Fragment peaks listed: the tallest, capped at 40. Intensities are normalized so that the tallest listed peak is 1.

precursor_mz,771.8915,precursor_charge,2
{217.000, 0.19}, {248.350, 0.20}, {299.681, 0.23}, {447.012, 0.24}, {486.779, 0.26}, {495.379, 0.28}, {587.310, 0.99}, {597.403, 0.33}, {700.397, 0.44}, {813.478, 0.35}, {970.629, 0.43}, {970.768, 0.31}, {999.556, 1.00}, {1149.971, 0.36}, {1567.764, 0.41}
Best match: EGEDIWILPNQTK
P(correct): 0.90
Other possibilities: none
Molecular formula: C69H107N17O23
Calculated monoisotopic mass: 1541.7726 Da
Precursor mass error: -2.7 ppm
Share of listed intensity explained: 46%
Cleavages seen: 4 of 12
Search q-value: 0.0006
Measured neutral mass: 1541.768 Da
Marked peaks: 587.31 -> y5, 700.40 -> y6, 813.48 -> y7, 999.56 -> y8

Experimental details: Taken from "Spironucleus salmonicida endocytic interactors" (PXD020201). Sampled organism(s): Spironucleus salmonicida. Native anti-HA co-immunoprecipitation from wild-type and HA-CHC transgenic S. salmonicida trophozoites without cross-linking; SDS-PAGE, Instant blue staining, in-gel trypsin digestion; label-free LC-MS/MS on Orbitrap Fusion Lumos; Scaffold spectral-count filtering. Cleavage enzyme: trypsin. Run on Orbitrap Fusion Lumos.